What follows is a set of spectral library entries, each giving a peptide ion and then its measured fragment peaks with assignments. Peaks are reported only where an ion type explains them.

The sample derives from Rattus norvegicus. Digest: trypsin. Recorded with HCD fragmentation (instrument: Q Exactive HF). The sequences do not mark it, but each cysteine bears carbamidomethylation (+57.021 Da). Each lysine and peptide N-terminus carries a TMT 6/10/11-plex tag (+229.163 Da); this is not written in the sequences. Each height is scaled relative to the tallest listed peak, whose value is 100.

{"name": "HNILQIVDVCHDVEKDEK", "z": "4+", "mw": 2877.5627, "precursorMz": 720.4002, "mass_to_charge": [101.071, 110.072, 230.170, 297.683, 354.226, 376.276, 418.254, 474.798, 481.278, 505.319, 553.833, 581.848, 594.359, 603.366, 660.882, 707.445, 711.399, 716.140, 729.405, 809.423, 809.925, 835.503, 858.962, 878.449, 916.464, 957.500, 966.006, 1022.543, 1162.688], "i": [8, 14, 100, 15, 7, 57, 42, 10, 8, 27, 8, 17, 14, 12, 19, 13, 26, 8, 26, 20, 22, 19, 8, 7, 33, 7, 23, 12, 11], "annotation": ["imm(Q)", "imm(H)", "tag ion", "b3++", "b4++", "y1", "b5++", "b6++", "b2", "y2", "y5++", "b8++", "b3", "y6++", "y7++", "b4", "b10++", "prec-NH3++++", "y8++", "y9++", "y9++ isotope", "b5", "y10++", "b13-NH3++", "y11++", "y12-NH3++", "y12++", "y13++", "b8"]}
Reliability: 99%